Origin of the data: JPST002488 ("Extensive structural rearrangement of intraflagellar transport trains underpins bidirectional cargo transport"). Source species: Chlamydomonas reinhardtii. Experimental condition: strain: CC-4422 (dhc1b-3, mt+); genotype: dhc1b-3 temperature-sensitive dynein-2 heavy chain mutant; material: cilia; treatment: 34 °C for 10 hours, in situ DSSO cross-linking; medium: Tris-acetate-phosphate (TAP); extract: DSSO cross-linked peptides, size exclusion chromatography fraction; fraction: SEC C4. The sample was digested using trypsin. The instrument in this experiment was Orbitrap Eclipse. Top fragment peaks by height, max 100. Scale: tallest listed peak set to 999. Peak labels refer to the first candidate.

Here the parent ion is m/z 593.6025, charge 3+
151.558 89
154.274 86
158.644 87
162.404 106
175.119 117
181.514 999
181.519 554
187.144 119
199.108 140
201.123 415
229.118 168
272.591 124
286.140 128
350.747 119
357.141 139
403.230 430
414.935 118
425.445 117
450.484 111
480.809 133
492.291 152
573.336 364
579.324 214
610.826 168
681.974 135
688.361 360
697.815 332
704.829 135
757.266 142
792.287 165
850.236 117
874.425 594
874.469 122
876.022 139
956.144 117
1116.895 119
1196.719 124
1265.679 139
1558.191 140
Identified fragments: y1 at 175.119; a2 at 201.123; b2 at 229.118; int. DGI at 286.140; y3 at 403.230; y5 at 573.336; y6 at 688.361; b7 at 792.287; y8 at 874.425
Candidates:
* DIEDGMMLGEDGIVER, probability 0.90
Calculated mass: 1777.7863 Da; Intensity explained: 34%; Cleavages seen: 7 of 15; Neutral mass: 1777.786 Da